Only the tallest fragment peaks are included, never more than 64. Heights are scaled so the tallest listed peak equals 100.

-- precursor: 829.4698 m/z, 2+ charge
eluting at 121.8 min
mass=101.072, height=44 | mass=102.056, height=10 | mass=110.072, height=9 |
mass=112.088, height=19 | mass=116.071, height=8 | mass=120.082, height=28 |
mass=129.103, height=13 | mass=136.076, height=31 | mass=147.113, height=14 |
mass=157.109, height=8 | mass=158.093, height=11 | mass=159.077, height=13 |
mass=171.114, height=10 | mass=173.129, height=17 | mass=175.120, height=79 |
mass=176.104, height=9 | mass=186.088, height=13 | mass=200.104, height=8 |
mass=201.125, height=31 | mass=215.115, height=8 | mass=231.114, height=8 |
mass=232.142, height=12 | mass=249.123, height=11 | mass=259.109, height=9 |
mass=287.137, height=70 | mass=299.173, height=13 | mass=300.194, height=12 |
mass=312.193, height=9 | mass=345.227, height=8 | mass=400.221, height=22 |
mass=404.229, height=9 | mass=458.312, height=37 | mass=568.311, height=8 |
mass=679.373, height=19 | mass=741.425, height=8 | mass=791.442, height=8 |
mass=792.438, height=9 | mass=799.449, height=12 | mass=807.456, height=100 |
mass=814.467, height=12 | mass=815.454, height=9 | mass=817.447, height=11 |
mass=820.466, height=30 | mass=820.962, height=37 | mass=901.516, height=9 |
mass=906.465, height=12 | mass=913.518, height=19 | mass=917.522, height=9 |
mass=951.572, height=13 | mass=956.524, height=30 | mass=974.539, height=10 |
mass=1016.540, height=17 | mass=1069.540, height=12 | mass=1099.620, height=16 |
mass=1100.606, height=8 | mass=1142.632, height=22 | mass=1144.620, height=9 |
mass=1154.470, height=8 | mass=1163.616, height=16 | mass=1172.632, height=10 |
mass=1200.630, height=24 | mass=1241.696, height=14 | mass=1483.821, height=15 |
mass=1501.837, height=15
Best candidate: none found

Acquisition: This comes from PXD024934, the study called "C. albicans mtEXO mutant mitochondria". Taxon: Candida albicans. Protease used: trypsin. How were the spectra acquired? On LTQ Orbitrap Elite, using HCD.